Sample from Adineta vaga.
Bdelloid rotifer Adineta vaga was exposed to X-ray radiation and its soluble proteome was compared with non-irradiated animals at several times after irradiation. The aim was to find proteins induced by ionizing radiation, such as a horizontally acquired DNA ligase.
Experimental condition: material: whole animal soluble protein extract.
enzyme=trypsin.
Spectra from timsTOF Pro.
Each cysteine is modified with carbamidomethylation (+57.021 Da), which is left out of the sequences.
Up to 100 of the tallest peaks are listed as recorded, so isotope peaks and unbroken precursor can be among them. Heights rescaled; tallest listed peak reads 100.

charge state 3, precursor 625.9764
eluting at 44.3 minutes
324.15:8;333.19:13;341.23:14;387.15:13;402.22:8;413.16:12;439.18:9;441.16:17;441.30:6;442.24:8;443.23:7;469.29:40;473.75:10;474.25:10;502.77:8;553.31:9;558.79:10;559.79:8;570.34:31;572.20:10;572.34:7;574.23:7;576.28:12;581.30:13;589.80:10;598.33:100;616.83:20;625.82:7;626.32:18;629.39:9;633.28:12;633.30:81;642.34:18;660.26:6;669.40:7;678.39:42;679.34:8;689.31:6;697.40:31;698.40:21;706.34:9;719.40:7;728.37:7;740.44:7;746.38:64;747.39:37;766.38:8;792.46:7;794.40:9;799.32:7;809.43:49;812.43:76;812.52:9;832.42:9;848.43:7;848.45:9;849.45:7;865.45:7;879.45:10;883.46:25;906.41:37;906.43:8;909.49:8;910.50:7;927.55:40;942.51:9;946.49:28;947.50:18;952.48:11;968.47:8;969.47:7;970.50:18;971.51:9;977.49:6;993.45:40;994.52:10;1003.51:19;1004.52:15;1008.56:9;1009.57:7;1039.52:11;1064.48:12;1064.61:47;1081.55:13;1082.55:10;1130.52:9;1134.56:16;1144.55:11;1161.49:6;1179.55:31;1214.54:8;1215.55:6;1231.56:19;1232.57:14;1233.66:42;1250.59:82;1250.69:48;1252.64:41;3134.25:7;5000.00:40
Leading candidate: RIAQEVDASCLGNEWK (0.99)
PTMs: only the fixed ones
Elemental formula: C79H126N24O27S
Theoretical neutral mass: 1874.8945 Da
Precursor mass error: +6.9 ppm
Measured neutral mass: 1874.907 Da
Stretches of unproven order: R1-A3, N13-E14, W15-K16
Identified fragments:
- y2, 333.19
- b3, 341.23
- b4, 469.29
- a5, 570.34
- y4, 576.28
- b5-NH3, 581.30
- b5, 598.33
- y5, 633.30
- a6, 669.40
- b6, 697.40
- b6 isotope, 698.40
- y6-H2O, 728.37
- y6, 746.38
- y6 isotope, 747.39
- b7, 812.43
- b8-H2O, 865.45
- b8, 883.46
- y7, 906.41
- b9-H2O, 952.48
- b9, 970.50
- b9 isotope, 971.51
- y8, 993.45
- y9, 1064.48
- b10, 1130.52
- y10-H2O, 1161.49